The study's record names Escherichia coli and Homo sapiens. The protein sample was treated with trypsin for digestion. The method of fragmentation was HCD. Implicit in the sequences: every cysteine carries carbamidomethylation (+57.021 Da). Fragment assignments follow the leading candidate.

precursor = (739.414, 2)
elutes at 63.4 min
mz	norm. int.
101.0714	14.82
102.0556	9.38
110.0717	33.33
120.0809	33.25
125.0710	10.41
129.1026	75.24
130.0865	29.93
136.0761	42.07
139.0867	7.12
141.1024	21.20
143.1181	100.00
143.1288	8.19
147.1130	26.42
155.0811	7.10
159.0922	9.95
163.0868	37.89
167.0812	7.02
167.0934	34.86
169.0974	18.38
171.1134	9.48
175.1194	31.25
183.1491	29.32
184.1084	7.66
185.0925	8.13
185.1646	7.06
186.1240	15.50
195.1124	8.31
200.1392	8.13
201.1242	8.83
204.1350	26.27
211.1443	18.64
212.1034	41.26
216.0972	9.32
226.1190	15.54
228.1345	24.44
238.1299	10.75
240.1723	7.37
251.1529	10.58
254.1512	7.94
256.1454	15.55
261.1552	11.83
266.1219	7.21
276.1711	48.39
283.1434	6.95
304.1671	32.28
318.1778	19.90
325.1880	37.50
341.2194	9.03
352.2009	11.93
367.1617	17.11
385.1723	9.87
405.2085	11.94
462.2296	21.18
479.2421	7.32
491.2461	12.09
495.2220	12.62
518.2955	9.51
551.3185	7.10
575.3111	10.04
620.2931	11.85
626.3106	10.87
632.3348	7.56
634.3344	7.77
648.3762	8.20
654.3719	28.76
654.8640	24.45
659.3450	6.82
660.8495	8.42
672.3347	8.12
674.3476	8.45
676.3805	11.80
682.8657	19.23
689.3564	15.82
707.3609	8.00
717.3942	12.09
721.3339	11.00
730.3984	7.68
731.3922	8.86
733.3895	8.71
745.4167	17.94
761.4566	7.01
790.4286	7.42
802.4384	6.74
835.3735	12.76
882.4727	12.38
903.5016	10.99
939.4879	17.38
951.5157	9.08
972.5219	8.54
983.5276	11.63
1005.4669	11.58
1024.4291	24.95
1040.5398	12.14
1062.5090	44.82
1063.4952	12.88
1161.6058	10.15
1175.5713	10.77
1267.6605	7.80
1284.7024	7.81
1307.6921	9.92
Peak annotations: no ion series assigned
Peptide call: unassigned
Measured neutral mass: 1476.813 Da